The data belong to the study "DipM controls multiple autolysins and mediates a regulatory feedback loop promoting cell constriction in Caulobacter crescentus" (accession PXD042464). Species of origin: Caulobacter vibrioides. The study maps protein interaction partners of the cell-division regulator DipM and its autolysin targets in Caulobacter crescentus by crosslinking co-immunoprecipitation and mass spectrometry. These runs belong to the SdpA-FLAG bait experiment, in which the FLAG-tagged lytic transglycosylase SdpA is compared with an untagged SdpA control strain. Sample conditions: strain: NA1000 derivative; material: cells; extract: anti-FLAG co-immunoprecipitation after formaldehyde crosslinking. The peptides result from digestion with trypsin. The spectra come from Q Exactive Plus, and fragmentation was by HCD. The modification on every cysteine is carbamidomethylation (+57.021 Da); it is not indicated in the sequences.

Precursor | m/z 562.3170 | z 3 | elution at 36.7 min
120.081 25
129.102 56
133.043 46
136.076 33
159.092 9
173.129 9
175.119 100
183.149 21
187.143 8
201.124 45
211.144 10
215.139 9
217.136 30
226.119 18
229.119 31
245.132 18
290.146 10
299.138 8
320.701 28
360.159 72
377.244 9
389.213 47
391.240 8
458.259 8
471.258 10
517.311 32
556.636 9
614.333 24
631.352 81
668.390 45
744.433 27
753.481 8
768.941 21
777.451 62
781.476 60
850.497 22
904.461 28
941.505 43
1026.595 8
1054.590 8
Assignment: MGLRPILCINKVDR 99%
Formula: C72H129N23O19S2
Mass error: +0.9 ppm
Explained intensity: 62%
Cleavages seen: 10 of 13
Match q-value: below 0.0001
Protein: Large ribosomal subunit assembly factor BipA (bipA, A0A0H3C6J8)
Residues: 121-134
Protein's organism: Caulobacter vibrioides
Fragment matches:
mz,ion
175.12,y1
631.35,y5
777.45,y13++
781.48,b7
389.21,y3
133.04,immonium C(cam)
668.39,b6
941.51,b8
517.31,y4
904.46,y7
744.43,y6
614.33,y5-NH3
183.15,PI-CO internal
768.94,y13-NH3++
211.14,PI internal
290.15,y2
471.26,b8++
556.64,precursor-NH3+++
1026.60,a9
458.26,b4
753.48,a7
391.24,b7++
1054.59,b9